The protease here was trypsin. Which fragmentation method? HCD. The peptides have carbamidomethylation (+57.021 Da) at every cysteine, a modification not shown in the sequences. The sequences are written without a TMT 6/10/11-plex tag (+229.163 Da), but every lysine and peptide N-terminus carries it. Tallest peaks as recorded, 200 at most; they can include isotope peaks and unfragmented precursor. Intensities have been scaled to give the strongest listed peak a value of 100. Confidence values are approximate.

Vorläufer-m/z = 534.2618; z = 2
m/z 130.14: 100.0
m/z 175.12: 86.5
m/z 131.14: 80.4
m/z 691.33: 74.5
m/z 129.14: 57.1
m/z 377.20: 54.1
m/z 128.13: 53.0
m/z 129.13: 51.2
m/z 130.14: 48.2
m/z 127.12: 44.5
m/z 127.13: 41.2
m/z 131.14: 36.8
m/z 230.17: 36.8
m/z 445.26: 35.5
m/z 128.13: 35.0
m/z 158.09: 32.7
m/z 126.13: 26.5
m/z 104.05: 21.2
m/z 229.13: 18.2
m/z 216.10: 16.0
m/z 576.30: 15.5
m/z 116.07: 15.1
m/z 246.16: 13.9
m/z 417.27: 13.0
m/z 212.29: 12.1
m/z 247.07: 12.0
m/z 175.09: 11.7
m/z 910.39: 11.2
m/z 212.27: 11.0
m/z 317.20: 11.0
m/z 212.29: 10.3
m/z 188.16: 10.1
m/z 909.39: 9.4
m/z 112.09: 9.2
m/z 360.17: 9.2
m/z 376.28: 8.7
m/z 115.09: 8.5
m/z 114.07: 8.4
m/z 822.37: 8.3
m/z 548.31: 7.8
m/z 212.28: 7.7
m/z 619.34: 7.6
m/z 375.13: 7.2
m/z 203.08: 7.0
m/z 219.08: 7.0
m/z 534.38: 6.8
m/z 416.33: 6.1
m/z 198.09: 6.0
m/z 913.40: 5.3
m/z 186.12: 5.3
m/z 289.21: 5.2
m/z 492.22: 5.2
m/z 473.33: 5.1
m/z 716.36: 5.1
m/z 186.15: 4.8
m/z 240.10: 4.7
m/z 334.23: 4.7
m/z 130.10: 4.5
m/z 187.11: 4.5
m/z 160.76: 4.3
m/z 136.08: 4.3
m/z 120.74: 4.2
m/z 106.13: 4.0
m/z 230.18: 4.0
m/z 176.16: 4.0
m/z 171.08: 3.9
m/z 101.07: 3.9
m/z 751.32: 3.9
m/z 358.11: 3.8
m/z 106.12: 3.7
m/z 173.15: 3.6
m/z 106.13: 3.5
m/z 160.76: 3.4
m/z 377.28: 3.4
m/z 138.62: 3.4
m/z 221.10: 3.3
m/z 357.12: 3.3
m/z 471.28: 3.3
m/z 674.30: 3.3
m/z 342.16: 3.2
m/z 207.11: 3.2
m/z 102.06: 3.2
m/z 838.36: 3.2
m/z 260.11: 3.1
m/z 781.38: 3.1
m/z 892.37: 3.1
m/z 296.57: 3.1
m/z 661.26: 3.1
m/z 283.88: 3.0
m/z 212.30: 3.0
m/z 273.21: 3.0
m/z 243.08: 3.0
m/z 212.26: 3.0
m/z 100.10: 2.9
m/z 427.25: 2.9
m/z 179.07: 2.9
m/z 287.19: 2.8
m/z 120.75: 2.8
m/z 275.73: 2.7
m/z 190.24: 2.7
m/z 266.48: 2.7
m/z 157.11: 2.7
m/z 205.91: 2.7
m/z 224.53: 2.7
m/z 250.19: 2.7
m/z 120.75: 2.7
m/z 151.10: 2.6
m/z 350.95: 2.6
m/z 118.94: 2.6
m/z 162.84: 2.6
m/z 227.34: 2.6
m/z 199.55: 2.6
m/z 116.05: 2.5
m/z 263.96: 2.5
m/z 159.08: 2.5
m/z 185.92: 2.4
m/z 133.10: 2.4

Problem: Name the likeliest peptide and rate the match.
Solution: SQMDMAR, very strong

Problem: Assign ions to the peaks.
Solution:
- imm Q, 101.07
- imm M, 104.05
- imm R-17, 112.09
- reporter ion, 126.13
- reporter ion, 127.12
- reporter ion, 127.13
- reporter ion, 128.13
- reporter ion, 128.13
- reporter ion, 129.13
- reporter ion, 129.14
- reporter ion, 130.14
- reporter ion, 130.14
- reporter ion, 131.14
- reporter ion, 131.14
- y1-18, 157.11
- y1-17, 158.09
- MA-28 internal, 175.09
- y1, 175.12
- MA internal, 203.08
- MD-28 internal, 219.08
- y2-17, 229.13
- whole tag, 230.17
- y2, 246.16
- MD internal, 247.07
- QM internal, 260.11
- a1, 289.21
- b1, 317.20
- y3-17, 360.17
- QMD internal, 375.13
- y3, 377.20
- a2, 417.27
- b2-18, 427.25
- b2, 445.26
- y4, 492.22
- a3, 548.31
- b3, 576.30
- b4-17, 674.30
- b4, 691.33
- y6, 751.32
- b5, 822.37

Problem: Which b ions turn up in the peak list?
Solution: b1, b2, b3, b4 and b5.

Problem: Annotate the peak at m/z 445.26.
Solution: At m/z 445.26 the ion is b2, which denotes the first 2 residues (SQ), charge 1+.

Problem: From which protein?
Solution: Protein suppressor of variegation 3-7 (Su(var)3-7, P20193), residues 936 to 942 (shared; other genes: 1).

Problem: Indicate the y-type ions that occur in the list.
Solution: y1, y2, y3, y4 and y6.